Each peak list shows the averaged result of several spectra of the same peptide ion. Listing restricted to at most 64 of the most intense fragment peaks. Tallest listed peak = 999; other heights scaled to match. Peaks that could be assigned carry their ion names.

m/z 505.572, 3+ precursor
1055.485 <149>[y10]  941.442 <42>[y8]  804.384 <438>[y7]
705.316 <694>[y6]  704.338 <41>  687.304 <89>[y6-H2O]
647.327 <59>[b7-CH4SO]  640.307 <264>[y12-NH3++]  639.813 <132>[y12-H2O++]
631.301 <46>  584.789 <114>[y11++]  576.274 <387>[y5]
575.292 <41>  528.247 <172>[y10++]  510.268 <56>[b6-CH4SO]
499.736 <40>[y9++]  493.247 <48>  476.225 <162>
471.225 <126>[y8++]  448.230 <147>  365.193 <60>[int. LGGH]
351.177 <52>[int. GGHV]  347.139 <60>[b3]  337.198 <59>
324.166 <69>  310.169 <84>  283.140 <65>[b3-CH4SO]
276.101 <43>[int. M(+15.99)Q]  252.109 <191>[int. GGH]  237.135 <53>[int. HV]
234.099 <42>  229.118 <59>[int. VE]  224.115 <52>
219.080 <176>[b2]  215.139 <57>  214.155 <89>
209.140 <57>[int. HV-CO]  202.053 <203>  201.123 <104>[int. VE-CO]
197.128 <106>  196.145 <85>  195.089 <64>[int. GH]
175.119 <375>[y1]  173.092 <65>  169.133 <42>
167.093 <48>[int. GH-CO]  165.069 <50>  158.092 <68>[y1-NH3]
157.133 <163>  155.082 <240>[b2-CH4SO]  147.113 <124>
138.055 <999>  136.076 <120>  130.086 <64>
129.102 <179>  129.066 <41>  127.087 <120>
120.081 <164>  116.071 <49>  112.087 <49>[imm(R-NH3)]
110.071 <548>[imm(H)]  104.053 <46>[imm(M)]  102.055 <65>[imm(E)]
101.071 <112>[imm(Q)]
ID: AM(+15.99)QLGGHVEASNER
Estimated confidence: high
Chemical formula: C60H99N21O23S
Calculated monoisotopic mass: 1513.6943 Da
Matched intensity: 60%
Species: Escherichia coli

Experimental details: Source organism: Escherichia coli. Ion dissociation was performed by HCD.